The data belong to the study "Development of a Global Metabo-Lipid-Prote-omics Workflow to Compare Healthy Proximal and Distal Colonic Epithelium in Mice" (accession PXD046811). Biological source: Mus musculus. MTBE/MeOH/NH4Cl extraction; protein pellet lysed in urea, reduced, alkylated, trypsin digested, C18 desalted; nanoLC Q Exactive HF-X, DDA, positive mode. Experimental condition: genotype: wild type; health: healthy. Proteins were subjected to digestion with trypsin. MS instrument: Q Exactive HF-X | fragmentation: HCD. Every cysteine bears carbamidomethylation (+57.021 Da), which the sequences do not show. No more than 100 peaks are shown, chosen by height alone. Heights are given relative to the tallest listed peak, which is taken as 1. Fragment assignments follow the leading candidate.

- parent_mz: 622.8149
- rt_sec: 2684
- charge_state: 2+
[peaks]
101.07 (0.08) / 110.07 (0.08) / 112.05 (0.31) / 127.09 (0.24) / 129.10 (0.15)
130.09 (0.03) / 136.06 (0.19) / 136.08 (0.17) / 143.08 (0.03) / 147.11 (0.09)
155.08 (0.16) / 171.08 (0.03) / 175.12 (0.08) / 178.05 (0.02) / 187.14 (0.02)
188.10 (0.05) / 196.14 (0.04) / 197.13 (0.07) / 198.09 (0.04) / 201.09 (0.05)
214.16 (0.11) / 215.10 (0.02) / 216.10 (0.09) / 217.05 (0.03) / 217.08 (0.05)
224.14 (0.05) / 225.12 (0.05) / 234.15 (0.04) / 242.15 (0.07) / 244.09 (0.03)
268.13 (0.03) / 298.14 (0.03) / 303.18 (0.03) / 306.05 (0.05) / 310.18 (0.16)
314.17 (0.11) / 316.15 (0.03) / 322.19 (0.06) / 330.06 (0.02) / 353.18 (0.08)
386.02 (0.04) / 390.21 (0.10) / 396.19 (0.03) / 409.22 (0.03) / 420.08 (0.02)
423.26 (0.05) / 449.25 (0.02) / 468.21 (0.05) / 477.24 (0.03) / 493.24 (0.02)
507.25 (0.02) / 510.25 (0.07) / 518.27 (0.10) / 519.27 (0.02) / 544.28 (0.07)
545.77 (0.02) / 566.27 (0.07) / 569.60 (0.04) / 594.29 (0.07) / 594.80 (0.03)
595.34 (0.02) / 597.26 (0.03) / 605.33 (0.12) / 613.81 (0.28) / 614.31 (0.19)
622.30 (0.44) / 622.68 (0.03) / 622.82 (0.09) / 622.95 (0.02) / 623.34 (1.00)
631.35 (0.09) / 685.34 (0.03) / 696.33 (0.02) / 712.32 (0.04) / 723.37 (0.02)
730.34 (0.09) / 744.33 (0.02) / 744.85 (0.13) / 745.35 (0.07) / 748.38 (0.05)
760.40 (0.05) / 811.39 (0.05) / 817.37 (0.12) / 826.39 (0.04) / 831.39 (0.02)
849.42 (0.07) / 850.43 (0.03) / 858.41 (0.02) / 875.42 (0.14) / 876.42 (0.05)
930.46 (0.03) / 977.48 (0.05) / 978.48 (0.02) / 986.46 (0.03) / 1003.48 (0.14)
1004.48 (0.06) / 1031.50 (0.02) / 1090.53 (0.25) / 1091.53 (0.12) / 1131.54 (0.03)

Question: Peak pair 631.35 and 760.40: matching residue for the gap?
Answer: With a residue mass of 129.04, glutamate (E) matches the gap of 129.05.

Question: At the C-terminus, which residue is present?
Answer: Arginine, i.e. R.

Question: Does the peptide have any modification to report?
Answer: No, none to report.

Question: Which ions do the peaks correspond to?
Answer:
m/z 175.12: y1
m/z 303.18: y2
m/z 390.21: y3
m/z 518.27: y4
m/z 631.35: y5
m/z 760.40: y6
m/z 875.42: y7
m/z 1003.48: y8
m/z 242.15: b2
m/z 986.46: y8-NH3
m/z 493.24: y8-H2O^2
m/z 224.14: b2-H2O
m/z 225.12: b2-NH3
m/z 353.18: b3-NH3
m/z 468.21: b4-NH3
m/z 101.07: a1
m/z 214.16: a2
m/z 613.81: parent-H2O^2
m/z 622.82: parent^2
m/z 519.27: y4 M+1
m/z 614.31: parent-H2O^2 M+1
m/z 876.42: y7 M+1
m/z 1004.48: y8 M+1

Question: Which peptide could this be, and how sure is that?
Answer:
1) QLQDELQSQR, probability 99%

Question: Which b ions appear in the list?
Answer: b2.

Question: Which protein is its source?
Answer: Ankycorbin (Rai14, Q9EP71), residues 455 to 464.

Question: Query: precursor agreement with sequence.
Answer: Calculation gives m/z 622.8151, hence an error of -0.3 ppm.